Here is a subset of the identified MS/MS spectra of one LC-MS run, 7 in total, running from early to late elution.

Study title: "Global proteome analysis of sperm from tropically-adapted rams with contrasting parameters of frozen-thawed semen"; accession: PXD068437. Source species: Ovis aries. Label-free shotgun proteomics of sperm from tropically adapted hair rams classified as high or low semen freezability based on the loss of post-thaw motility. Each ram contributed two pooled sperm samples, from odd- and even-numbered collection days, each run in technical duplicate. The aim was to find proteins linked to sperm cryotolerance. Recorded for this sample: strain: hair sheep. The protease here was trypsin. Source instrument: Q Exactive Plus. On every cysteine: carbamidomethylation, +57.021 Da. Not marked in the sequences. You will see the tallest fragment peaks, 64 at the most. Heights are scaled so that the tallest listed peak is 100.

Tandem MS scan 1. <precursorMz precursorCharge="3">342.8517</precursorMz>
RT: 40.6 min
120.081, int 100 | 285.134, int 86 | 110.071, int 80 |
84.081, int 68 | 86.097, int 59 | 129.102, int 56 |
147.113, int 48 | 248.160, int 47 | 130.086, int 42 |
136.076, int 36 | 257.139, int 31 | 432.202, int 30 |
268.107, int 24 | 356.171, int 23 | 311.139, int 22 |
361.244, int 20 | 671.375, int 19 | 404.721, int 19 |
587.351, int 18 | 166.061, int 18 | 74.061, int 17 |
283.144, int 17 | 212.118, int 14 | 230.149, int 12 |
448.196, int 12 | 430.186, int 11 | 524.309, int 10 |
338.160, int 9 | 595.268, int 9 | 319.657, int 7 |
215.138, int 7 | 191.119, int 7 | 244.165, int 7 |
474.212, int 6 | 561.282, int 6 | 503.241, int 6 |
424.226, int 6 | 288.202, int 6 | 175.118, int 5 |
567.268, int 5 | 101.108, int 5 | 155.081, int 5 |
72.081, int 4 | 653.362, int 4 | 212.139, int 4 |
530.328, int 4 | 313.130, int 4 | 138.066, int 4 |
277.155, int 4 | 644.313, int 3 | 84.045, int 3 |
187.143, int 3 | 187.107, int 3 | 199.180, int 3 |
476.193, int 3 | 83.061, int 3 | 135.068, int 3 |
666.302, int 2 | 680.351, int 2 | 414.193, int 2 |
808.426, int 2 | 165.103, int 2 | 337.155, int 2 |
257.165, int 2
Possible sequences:
  AFHFYLTK 99%
Intensity explained: 83% | Bonds covered: 6 of 7
Ion assignments: y1+ 147.113 | y1++ 74.061 | y2+ 248.160 | y3+ 361.244 | y4+ 524.309 | y5+ 671.375 | y6+ 808.426 | y6++ 404.721 | b3+ 356.171 | b4+ 503.241 | b5+ 666.302 | y1-H2O+ 129.102 | y1-NH3+ 130.086 | y2-H2O+ 230.149 | y5-H2O+ 653.362 | b3-H2O+ 338.160 | a2+ 191.119 | int. LT-CO 187.143 | int. LT 215.138 | int. FH-CO 257.139 | int. YL 277.155 | int. FY-CO 283.144 | int. FH 285.134 | int. FY 311.139 | int. FHF 432.202 | int. HFY 448.196 | int. HFYL 561.282 | int. FHFY 595.268 | immonium K-NH3 84.081 | immonium L/I 86.097 | immonium K 101.108 | immonium H 110.071 | immonium F 120.081 | immonium Y 136.076

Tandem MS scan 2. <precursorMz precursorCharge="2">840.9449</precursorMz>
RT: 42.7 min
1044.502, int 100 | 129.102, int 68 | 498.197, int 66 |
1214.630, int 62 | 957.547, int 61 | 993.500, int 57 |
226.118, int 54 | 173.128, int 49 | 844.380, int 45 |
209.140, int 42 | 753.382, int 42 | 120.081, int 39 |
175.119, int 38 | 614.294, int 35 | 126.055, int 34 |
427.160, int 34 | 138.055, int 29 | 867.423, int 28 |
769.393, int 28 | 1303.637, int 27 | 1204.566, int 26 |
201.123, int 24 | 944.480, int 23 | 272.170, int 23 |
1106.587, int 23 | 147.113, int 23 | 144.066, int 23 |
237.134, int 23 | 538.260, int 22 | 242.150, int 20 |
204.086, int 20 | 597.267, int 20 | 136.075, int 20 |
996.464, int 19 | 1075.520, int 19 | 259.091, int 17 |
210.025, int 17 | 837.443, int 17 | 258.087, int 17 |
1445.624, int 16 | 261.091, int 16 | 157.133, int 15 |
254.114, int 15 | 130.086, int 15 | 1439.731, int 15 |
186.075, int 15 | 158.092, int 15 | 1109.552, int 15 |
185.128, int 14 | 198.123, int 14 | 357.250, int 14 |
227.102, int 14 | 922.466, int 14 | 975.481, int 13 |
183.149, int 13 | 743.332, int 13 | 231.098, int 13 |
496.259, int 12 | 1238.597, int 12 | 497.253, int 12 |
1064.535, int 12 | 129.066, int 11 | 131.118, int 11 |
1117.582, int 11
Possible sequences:
  IQPQPCPGPMITITK 90%
Intensity explained: 19% | Bonds covered: 6 of 14
Ion assignments: y1+ 147.113 | y9+ 957.547 | y10+ 1117.582 | y11+ 1214.630 | y13+ 1439.731 | b2+ 242.150 | b9+ 975.481 | y1-H2O+ 129.102 | y1-NH3+ 130.086 | b12-NH3+ 1303.637

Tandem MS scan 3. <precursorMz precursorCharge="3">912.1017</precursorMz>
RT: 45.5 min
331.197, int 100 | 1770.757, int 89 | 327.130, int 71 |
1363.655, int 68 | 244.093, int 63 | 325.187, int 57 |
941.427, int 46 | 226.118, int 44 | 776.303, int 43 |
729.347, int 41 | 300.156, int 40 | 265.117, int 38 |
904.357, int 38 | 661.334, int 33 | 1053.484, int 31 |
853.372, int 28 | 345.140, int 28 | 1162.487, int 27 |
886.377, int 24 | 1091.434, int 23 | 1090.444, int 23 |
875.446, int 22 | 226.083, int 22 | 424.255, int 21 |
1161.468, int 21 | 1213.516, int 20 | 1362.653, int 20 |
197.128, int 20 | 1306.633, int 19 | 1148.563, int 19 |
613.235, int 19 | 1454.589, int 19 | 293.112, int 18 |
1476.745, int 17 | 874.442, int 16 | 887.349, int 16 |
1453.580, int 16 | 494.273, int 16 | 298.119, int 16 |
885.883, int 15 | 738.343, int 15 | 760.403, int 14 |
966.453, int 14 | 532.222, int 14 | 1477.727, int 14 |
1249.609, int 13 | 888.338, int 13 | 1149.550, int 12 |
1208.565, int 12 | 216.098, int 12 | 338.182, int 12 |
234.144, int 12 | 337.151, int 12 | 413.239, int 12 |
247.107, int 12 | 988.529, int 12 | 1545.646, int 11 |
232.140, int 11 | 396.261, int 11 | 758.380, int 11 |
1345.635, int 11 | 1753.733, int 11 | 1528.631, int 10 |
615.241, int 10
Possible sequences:
  VAELQPQVVPQMEESQPDGHLCSR 90%
Intensity explained: 18% | Bonds covered: 6 of 23
Ion assignments: y6+ 729.347 | y8+ 941.427 | y13+ 1545.646 | y15+ 1770.757 | y15++ 885.883 | b3+ 300.156 | b4+ 413.239 | y15-NH3+ 1753.733 | y15++ 13C 886.377

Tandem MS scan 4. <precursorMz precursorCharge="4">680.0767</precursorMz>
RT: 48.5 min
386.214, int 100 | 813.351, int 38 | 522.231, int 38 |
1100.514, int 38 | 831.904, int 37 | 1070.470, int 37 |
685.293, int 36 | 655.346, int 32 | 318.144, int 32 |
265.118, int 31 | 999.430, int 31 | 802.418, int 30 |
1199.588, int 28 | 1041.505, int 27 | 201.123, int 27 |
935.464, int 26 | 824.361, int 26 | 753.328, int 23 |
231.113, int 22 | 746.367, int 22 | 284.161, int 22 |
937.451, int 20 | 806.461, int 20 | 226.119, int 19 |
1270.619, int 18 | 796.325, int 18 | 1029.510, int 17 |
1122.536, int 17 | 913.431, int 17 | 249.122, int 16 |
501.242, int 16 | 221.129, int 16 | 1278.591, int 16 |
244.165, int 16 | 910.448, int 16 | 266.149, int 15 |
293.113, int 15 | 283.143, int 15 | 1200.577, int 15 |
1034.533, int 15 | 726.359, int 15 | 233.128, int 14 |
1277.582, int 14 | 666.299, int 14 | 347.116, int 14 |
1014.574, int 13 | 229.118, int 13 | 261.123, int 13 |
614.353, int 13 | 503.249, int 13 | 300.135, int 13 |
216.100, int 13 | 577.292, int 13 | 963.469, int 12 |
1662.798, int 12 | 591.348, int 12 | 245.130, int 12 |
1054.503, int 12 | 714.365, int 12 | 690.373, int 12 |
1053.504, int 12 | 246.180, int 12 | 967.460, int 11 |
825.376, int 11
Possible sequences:
  FTSICPSVYPASHAVYLAHDDPNR 90%
Intensity explained: 35% | Bonds covered: 11 of 23
Ion assignments: y3+ 386.214 | y4+ 501.242 | y6+ 753.328 | y7+ 824.361 | y8+ 937.451 | y9+ 1100.514 | y10+ 1199.588 | y11+ 1270.619 | y15+ 1662.798 | y15++ 831.904 | y16++ 913.431 | b2+ 249.122 | b2-H2O+ 231.113 | b3-H2O+ 318.144 | a2+ 221.129 | int. PSV-H2O 266.149 | int. PSV 284.161

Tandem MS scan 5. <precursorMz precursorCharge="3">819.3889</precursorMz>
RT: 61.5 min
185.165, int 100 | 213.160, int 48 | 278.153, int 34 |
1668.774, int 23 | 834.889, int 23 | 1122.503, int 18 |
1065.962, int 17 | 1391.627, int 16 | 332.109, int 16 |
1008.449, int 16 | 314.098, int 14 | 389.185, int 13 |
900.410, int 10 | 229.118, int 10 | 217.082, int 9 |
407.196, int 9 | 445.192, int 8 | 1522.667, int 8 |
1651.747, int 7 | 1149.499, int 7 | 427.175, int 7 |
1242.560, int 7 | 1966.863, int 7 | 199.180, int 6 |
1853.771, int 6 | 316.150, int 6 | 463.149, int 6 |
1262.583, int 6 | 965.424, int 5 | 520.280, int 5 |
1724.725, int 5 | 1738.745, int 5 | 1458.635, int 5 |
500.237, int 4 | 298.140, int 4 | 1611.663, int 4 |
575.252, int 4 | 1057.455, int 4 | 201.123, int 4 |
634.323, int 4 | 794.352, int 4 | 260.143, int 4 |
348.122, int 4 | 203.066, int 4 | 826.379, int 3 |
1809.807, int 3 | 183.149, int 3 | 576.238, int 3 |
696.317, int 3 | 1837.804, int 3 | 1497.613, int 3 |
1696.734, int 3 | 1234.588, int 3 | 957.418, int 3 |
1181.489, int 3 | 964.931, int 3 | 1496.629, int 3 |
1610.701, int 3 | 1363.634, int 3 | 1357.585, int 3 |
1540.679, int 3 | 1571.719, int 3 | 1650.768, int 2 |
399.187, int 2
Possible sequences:
  VIIDSEMPLTDREYCNLEMK 99%
Intensity explained: 78% | Bonds covered: 16 of 19
Ion assignments: y2+ 278.153 | y3+ 407.196 | y4+ 520.280 | y5+ 634.323 | y6+ 794.352 | y7+ 957.418 | y9+ 1242.560 | y10+ 1357.585 | y11+ 1458.635 | y12+ 1571.719 | y13+ 1668.774 | y13++ 834.889 | y14++ 900.410 | y15++ 964.931 | y16++ 1008.449 | y17++ 1065.962 | y18++ 1122.503 | b2+ 213.160 | y2-H2O+ 260.143 | y3-H2O+ 389.185 | y13-H2O+ 1650.768 | y13-NH3+ 1651.747 | y13-NH3++ 826.379 | y17-NH3++ 1057.455 | a2+ 185.165 | int. ID-CO 201.123 | int. DS 203.066 | int. SE 217.082 | int. ID 229.118 | int. IDS-H2O 298.140 | int. DSE-H2O 314.098 | int. IDS 316.150 | int. DSE 332.109 | int. SEM 348.122 | int. IDSE 445.192 | int. DSEM 463.149 | y15++ 13C 965.424

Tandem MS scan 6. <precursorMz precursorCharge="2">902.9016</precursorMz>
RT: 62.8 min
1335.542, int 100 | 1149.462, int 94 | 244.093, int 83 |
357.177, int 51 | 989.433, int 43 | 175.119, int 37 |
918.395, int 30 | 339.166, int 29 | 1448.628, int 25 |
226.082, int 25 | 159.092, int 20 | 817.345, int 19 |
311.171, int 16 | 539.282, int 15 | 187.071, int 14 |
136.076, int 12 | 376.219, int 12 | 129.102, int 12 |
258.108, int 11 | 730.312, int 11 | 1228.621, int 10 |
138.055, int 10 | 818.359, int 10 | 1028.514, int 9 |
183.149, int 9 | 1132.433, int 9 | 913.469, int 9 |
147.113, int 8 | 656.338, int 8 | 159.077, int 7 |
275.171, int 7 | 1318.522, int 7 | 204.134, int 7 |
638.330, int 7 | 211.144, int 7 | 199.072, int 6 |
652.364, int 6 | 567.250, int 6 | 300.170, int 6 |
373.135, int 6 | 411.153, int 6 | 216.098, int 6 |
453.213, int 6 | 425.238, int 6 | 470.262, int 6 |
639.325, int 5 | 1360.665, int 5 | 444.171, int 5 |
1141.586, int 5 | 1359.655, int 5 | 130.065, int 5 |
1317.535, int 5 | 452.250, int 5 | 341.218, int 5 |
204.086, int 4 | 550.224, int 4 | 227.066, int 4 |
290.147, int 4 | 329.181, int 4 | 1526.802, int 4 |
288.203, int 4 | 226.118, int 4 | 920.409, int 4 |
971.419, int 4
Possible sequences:
  ENLLWCATSYNYDR 99%
Intensity explained: 72% | Bonds covered: 12 of 13
Ion assignments: y1+ 175.119 | y2+ 290.147 | y3+ 453.213 | y4+ 567.250 | y5+ 730.312 | y6+ 817.345 | y7+ 918.395 | y8+ 989.433 | y9+ 1149.462 | y10+ 1335.542 | y11+ 1448.628 | b2+ 244.093 | b3+ 357.177 | b4+ 470.262 | b5+ 656.338 | y4-NH3+ 550.224 | y9-NH3+ 1132.433 | y10-H2O+ 1317.535 | y10-NH3+ 1318.522 | b2-H2O+ 226.082 | b2-NH3+ 227.066 | b3-H2O+ 339.166 | b4-H2O+ 452.250 | b5-H2O+ 638.330 | a2+ 216.098 | a3+ 329.181 | int. LW 300.170 | int. NLL 341.218 | immonium Y 136.076 | immonium W 159.092
Likely interfering peptide: GEADAMSLDGGFIYTAGK, 2+, precursor 901.92. Ions: y1+ 147.113 | b2+ 187.071 | y2+ 204.134 | b3+ 258.108 | y3+ 275.171 | b4+ 373.135 | y4+ 376.219 | b5+ 444.171 | y5+ 539.282 | y6+ 652.364 | y11+ 1141.586 | y12+ 1228.621 | y13+ 1359.655

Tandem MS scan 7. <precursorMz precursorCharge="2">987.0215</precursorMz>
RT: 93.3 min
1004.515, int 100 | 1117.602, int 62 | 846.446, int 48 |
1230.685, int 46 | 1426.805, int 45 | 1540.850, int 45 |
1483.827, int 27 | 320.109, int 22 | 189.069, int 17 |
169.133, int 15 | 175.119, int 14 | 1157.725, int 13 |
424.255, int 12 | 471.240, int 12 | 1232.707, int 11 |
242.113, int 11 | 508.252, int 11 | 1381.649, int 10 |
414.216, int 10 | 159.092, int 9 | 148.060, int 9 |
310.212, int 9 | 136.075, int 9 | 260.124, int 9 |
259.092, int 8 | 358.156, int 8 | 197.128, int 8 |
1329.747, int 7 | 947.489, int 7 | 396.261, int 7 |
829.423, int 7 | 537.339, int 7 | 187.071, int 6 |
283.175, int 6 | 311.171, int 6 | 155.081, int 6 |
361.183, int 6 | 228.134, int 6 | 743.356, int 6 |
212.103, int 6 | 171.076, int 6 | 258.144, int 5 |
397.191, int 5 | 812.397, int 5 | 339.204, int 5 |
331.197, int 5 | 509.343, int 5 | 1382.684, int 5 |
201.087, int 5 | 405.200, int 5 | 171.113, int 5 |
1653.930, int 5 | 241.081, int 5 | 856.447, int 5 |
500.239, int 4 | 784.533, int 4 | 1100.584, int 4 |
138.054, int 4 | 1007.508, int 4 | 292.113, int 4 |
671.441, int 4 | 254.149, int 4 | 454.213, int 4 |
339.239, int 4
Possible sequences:
  MGMLGGPVLLGTPLQFGER 99%
Intensity explained: 70% | Bonds covered: 14 of 18
Ion assignments: y1+ 175.119 | y3+ 361.183 | y4+ 508.252 | y7+ 846.446 | y8+ 947.489 | y9+ 1004.515 | y10+ 1117.602 | y11+ 1230.685 | y12+ 1329.747 | y13+ 1426.805 | y14+ 1483.827 | y15+ 1540.850 | y16+ 1653.930 | b2+ 189.069 | b3+ 320.109 | b8+ 743.356 | b9+ 856.447 | y7-NH3+ 829.423 | a3+ 292.113 | int. GP 155.081 | int. PV-CO 169.133 | int. LG 171.113 | int. GE 187.071 | int. PV 197.128 | int. GGP 212.103 | int. LGG 228.134 | int. GPV 254.149 | int. PVL 310.212 | int. GGPV 311.171 | int. PLQ 339.204